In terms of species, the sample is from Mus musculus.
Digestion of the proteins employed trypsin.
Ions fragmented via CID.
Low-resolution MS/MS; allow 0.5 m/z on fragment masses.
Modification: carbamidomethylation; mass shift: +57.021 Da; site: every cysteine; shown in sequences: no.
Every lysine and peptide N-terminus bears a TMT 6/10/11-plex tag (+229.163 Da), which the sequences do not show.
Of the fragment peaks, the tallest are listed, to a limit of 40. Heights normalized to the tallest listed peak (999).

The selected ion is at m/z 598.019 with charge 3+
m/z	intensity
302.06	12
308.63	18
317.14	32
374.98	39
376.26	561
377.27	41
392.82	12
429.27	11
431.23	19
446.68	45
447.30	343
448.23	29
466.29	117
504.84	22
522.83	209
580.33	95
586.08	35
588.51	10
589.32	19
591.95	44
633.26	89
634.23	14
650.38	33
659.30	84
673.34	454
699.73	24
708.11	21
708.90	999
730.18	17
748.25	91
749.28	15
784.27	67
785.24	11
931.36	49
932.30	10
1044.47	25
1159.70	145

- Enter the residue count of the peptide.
  Length: 11 residues.

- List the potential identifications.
    VLQDVFLDWAK: confident, 99%

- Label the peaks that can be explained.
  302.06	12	n/a
308.63	18	n/a
317.14	32	y3^2
374.98	39	n/a
376.26	561	y1
377.27	41	y1+i
392.82	12	n/a
429.27	11	n/a
431.23	19	n/a
446.68	45	n/a
447.30	343	y2
448.23	29	y2+i
466.29	117	b6^2
504.84	22	y6^2
522.83	209	b7^2
580.33	95	b8^2
586.08	35	n/a
588.51	10	n/a
589.32	19	n/a
591.95	44	precursor-H2O^3
633.26	89	y3
634.23	14	y3+i
650.38	33	n/a
659.30	84	n/a
673.34	454	b9^2
699.73	24	b10-H2O^2
708.11	21	n/a
708.90	999	b10^2
730.18	17	n/a
748.25	91	y4
749.28	15	y4+i
784.27	67	b5
785.24	11	b5+i
931.36	49	b6
932.30	10	b6+i
1044.47	25	b7
1159.70	145	b8

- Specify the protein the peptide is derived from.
  Cholesterol 24-hydroxylase (Cyp46a1, Q9WVK8), residues 59 to 69.